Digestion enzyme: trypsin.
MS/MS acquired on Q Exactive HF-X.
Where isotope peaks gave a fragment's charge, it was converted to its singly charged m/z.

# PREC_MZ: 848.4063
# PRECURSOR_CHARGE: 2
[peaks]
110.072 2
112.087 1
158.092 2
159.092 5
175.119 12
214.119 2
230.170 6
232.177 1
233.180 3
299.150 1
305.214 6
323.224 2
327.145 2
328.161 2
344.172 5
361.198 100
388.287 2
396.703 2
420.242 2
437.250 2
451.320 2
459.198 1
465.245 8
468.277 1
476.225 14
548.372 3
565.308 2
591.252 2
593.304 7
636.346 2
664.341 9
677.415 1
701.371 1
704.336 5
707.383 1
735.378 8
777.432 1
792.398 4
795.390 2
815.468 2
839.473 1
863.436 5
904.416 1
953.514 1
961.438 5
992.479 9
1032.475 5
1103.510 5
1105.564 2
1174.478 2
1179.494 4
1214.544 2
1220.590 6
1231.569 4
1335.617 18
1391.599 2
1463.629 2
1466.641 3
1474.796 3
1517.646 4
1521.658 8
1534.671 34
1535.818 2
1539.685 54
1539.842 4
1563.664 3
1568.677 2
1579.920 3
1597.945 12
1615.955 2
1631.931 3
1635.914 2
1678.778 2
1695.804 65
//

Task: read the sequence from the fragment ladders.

Given a precursor m/z of 848.4063 and a charge of 2+, the neutral mass equals 1694.798 Da.

y series read C-terminus first; origin at water plus a proton (19.018):
y1 175.119: +156.101 = R
y2 361.198: +186.079 = W
y3 476.225: +115.027 = D
y4 591.252: +115.027 = D
y5 704.336: +113.084 = L/I
y7 904.416: +200.080 = perhaps A + E (order unknown)
y8 961.438: +57.022 = G
y9 1032.475: +71.037 = A
y10 1103.510: +71.035 = A
y11 1231.569: +128.059 = Q
MH+ minus the last y ion: 464.24 = C(+57.02) with the terminal +304.21

b series | from N-terminus | start H+ (1.007):
b1 465.245: +464.238 = C(+57.02) with the terminal +304.21
b2 593.304: +128.059 = Q
b3 664.341: +71.037 = A
b4 735.378: +71.037 = A
b5 792.398: +57.020 = G
b6 863.436: +71.038 = A
b7 992.479: +129.043 = E
b8 1105.564: +113.085 = L/I
b9 1220.590: +115.026 = D
b10 1335.617: +115.027 = D
MH+ minus water minus the last b ion: 342.18 = perhaps R + W (order unknown)

The spectrum is assigned to (+304.21)-C(+57.02)QAAGAEIDDWR, calculated mass 1694.801 Da. Telling L from I takes more than these masses.

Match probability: 99%
Peaks accounted for: Imm-R-NH3 at 112.09 | y1-NH3 at 158.09 | Imm-W at 159.09 | y1 at 175.12 | whole tag at 305.21 | internal-QAAG at 328.16 | y2-NH3 at 344.17 | y2 at 361.20 | a1 at 437.25 | y3-NH3 at 459.20 | b1 at 465.25 | y3 at 476.23 | a2 at 565.31 | y4 at 591.25 | b2 at 593.30 | a3 at 636.35 | b3 at 664.34 | y5 at 704.34 | a4 at 707.38 | b4 at 735.38 | b5 at 792.40 | b6 at 863.44 | y7 at 904.42 | y8 at 961.44 | b7 at 992.48 | y9 at 1032.48 | y10 at 1103.51 | b8 at 1105.56 | y11-NH3 at 1214.54 | b9 at 1220.59 | y11 at 1231.57 | b10 at 1335.62 | parent at 1695.80